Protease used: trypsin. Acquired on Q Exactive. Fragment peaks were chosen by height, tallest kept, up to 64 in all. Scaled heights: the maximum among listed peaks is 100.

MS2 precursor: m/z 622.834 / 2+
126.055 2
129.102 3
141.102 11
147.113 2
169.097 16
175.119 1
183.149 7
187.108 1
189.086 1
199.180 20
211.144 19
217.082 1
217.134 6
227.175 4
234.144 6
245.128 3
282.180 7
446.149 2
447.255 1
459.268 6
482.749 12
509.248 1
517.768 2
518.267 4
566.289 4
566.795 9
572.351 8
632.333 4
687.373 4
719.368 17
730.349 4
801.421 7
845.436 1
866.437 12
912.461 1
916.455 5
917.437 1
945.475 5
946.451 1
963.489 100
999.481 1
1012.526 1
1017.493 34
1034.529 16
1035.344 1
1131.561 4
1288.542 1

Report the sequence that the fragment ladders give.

Neutral mass 1243.653 Da (precursor m/z 622.834, 2+).

y ladder from the C-terminus, baseline water + proton = 19.018:
y1 147.113: +128.095 = K
y2 234.144: +87.031 = S
y4 447.255: +213.111 = perhaps G + R, or N + V (order unknown)
y6 632.333: +185.078 = perhaps A + N, or G + Q (order unknown)
y7 719.368: +87.035 = S
y8 866.437: +147.069 = F
y9 963.489: +97.052 = P
y10 1034.529: +71.040 = A
MH+ exceeds the last y ion by 210.13, corresponding to perhaps L/I + P (order unknown)

b ladder as read from the N-terminus, with a proton (1.007) as the base:
b2 211.144: +210.137 = perhaps L/I + P (order unknown)
b3 282.180: +71.036 = A
b 912.461: +630.281 = an open gap
What remains between the final b ion and the whole peptide (MH+, less water)? 314.19 = perhaps K + W (order unknown)

The complement of y 447.255 lies 114.05 from b 912.461: N
The complement of y 234.144 lies 99.06 from b 912.461: V

These singly charged ions give only part of the sequence: [210.137]APFS[185.078]NVSK.

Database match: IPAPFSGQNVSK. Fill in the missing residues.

Gap 210.137 -> IP (210.137)
Gap 185.078 -> GQ (185.080)
The peptide's calculated mass is 1243.656 Da.

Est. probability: 0.99
Annotation: 129.102 y1-H2O; 141.102 PA-CO internal; 147.113 y1; 169.097 PA internal; 183.149 a2; 187.108 VS internal; 211.144 b2; 217.134 PF-CO internal; 234.144 y2; 245.128 PF internal; 282.180 b3; 447.255 y4; 509.248 y10-NH3++; 517.768 y10++; 566.289 y11++; 632.333 y6; 719.368 y7; 866.437 y8; 912.461 b9; 945.475 y9-H2O; 963.489 y9; 1017.493 y10-NH3; 1034.529 y10
Apparently also in the isolation window: LITDNDIANVR [z=2] - 175.119 y1; 227.175 b2; 459.268 y4; 572.351 y5; 687.373 y6; 801.421 y7